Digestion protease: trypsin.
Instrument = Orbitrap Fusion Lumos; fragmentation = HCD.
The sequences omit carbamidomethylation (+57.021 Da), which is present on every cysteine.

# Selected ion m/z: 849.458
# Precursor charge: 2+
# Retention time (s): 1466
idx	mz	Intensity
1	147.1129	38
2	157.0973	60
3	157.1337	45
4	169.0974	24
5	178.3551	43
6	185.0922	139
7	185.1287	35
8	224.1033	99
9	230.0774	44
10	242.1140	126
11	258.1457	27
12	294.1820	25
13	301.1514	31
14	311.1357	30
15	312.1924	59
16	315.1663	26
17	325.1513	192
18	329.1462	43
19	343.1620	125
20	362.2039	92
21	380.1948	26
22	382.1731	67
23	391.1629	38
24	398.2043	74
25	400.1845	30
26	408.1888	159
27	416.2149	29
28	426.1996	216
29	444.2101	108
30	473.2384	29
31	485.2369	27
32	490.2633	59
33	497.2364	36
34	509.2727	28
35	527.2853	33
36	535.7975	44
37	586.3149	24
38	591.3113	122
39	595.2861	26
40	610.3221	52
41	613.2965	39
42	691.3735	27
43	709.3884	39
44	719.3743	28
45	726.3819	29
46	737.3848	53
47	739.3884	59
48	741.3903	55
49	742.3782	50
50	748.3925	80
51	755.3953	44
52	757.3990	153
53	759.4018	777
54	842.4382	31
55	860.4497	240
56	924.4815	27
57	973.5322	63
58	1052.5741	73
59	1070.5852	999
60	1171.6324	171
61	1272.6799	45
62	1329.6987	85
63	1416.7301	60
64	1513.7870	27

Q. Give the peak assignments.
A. 147.1129 = y1; 157.0973 = int. PS-CO; 157.1337 = a2; 169.0974 = int. AP; 185.0922 = int. PS; 185.1287 = b2; 224.1033 = int. PSG-H2O; 242.1140 = int. PSG; 258.1457 = y2-NH3; 294.1820 = int. TPL-H2O; 301.1514 = int. ATQ; 312.1924 = int. TPL; 343.1620 = int. PSGT; 362.2039 = y3; 398.2043 = int. PATQ; 444.2101 = int. PSGTT; 473.2384 = y4-NH3; 485.2369 = int. PATQS; 490.2633 = y4; 509.2727 = b6-H2O; 527.2853 = b6; 535.7975 = y10++; 586.3149 = y11++; 591.3113 = y5; 610.3221 = b7-H2O; 613.2965 = int. PATQSQ; 741.3903 = y7-H2O; 742.3782 = y7-NH3; 748.3925 = y15-H2O++; 757.3990 = y15++; 759.4018 = y7; 842.4382 = y8-H2O; 860.4497 = y8; 973.5322 = y9; 1052.5741 = y10-H2O; 1070.5852 = y10; 1171.6324 = y11; 1272.6799 = y12; 1329.6987 = y13; 1416.7301 = y14; 1513.7870 = y15

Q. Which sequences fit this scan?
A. LAPSGTTPLTPATQSQK
Posterior probability: 99%

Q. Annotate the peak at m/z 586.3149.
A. m/z: 586.3149 | Ion: y11++ | Description: the last 11 residues (TPLTPATQSQK), charge 2+

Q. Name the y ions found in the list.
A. y1, y3, y4, y5, y7, y8, y9, y10, y11, y12, y13, y14 and y15.